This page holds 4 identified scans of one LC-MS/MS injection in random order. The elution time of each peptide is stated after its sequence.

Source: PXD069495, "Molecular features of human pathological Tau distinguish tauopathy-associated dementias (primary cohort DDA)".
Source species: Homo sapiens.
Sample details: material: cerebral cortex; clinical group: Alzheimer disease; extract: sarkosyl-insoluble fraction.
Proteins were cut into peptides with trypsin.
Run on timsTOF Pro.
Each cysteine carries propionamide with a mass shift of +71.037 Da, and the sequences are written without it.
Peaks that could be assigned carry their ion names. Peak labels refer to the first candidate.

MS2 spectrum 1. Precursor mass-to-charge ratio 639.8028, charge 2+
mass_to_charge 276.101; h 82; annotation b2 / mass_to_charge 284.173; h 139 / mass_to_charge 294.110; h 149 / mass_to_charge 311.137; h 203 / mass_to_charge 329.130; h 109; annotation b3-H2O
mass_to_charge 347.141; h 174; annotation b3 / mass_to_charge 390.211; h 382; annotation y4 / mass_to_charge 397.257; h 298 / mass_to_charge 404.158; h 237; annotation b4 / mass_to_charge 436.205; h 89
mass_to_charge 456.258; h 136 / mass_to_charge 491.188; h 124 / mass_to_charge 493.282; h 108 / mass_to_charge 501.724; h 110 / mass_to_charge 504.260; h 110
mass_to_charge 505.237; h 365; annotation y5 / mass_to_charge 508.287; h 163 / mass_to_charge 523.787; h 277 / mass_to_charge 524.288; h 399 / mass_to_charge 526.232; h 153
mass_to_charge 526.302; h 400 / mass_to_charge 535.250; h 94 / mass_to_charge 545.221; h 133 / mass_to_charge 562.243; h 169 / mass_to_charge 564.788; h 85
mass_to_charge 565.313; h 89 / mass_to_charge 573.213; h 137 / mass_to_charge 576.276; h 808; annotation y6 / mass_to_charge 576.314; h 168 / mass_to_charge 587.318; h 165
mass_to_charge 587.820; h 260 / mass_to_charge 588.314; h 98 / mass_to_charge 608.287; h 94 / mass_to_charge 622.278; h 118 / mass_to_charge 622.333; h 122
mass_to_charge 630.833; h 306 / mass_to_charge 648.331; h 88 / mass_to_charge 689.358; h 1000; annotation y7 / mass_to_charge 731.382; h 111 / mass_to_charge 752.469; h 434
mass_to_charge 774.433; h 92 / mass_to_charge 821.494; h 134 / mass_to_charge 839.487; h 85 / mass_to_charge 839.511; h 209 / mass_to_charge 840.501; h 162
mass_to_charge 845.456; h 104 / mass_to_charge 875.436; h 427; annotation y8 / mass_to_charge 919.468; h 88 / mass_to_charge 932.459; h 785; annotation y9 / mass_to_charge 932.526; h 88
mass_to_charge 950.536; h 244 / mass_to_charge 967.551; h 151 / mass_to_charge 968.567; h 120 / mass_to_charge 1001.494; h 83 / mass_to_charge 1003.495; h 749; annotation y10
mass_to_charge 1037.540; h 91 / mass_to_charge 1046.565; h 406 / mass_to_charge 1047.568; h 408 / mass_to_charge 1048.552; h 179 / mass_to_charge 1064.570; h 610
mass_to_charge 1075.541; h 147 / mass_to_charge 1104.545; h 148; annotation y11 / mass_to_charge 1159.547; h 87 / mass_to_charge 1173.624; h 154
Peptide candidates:
1. CTAGWLADGSAR 99%
RT (min): 37.9

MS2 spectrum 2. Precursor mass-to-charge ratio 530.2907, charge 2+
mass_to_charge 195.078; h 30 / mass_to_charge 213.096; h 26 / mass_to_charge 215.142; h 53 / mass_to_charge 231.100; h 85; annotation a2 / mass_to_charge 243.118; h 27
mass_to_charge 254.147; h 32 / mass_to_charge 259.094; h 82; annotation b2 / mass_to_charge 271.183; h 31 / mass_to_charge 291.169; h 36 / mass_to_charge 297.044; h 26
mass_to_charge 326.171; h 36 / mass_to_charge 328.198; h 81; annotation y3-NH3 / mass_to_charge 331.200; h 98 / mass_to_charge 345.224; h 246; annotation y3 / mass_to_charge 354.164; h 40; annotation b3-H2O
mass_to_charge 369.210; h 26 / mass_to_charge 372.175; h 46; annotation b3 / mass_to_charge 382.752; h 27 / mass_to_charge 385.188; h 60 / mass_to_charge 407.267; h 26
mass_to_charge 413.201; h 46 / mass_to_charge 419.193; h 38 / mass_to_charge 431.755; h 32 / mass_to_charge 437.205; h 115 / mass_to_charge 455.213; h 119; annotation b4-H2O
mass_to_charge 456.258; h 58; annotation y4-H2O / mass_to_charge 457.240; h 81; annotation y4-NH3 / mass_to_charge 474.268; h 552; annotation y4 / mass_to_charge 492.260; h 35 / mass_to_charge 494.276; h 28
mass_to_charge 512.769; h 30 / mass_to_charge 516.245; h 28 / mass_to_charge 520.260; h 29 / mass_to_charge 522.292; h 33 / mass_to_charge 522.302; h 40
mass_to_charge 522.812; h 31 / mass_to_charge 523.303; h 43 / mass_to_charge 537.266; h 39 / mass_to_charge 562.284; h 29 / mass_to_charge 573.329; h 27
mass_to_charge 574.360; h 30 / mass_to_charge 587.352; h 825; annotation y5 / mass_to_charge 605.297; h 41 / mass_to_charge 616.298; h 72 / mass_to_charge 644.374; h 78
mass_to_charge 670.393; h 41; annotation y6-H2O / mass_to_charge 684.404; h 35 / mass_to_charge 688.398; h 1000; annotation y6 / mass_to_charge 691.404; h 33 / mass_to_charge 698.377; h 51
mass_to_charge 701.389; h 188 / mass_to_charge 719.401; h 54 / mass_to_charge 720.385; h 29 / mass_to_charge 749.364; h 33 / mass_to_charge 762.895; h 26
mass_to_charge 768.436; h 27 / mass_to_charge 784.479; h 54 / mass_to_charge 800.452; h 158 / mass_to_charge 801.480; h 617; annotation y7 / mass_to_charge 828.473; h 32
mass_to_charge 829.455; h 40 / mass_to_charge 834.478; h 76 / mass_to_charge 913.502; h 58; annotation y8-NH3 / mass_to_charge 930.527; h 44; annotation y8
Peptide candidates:
1. EELTLEGIR 99%
RT (min): 52.0

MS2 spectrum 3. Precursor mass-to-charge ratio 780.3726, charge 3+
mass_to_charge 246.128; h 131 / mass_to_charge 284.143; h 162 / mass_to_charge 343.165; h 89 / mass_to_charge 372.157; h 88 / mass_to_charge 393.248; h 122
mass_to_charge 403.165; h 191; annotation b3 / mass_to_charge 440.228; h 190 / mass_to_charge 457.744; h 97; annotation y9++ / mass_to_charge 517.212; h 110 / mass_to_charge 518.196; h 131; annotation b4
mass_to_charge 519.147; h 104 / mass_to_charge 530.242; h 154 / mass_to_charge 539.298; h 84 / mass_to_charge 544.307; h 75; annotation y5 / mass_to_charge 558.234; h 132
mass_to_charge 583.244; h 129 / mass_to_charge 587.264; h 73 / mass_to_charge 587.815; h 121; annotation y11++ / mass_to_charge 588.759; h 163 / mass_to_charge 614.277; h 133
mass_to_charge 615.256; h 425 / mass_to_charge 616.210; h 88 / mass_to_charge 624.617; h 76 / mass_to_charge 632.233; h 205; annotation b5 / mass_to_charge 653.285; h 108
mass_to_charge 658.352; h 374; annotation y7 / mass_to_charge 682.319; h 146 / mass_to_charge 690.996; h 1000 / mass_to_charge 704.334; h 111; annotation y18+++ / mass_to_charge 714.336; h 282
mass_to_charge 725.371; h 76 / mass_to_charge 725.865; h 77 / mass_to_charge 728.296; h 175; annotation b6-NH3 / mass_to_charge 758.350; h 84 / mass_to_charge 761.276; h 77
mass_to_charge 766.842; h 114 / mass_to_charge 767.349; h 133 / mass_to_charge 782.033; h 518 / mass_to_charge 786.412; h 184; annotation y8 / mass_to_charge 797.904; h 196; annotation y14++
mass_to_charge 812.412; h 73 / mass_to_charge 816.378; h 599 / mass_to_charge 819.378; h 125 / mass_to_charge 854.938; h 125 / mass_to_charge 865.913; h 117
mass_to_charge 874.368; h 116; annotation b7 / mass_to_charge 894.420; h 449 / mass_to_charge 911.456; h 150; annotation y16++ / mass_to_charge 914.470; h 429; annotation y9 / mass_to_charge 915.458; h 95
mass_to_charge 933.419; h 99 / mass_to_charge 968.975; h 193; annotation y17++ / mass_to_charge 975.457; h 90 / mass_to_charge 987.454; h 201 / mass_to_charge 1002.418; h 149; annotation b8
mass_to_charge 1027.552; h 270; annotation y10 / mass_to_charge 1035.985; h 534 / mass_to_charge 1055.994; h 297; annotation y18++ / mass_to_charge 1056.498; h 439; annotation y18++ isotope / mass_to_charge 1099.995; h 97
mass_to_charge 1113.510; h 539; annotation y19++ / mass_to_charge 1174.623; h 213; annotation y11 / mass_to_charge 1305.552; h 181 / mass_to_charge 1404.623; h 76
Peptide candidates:
1. IDCDNLEQYFIQQGGGPDKK 99%
RT (min): 67.0

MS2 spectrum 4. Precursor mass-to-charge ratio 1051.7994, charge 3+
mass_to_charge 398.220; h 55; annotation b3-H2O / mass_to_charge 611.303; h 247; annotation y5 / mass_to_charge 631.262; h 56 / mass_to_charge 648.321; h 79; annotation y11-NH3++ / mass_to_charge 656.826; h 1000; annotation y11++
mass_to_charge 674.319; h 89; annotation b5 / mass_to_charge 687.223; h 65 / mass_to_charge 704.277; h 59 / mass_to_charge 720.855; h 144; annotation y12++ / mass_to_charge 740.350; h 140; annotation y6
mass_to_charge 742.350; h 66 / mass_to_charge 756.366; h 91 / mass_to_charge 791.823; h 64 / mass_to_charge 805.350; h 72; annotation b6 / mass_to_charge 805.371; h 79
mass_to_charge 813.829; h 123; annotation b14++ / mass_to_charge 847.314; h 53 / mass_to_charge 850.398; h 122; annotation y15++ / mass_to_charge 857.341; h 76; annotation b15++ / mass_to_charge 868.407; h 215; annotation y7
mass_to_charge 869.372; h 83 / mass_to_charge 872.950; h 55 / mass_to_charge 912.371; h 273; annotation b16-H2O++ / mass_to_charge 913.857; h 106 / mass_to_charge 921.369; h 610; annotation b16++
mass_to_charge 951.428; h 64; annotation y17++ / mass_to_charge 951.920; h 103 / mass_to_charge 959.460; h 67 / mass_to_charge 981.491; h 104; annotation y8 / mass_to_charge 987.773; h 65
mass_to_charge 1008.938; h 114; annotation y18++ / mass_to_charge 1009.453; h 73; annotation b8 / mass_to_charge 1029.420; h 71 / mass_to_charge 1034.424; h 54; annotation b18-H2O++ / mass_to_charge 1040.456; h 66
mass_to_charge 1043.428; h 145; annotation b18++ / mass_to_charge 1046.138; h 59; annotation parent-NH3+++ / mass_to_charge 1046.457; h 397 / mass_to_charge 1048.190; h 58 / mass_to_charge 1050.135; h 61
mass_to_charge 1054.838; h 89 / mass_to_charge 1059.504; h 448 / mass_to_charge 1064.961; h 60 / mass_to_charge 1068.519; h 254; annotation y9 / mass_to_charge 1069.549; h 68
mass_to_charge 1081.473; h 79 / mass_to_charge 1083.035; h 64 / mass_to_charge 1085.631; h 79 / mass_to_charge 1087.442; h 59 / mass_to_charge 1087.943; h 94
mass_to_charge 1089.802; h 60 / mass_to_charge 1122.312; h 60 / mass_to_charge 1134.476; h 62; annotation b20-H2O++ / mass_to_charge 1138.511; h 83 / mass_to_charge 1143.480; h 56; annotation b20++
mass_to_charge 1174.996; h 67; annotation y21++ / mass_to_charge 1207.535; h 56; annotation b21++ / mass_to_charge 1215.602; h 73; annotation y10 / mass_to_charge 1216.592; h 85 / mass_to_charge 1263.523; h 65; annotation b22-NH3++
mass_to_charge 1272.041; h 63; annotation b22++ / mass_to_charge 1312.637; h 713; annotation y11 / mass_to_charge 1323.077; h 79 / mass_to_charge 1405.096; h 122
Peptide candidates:
1. CKLEEMGFQDSDGDSQPFSLQETYEAK 99%
RT (min): 73.9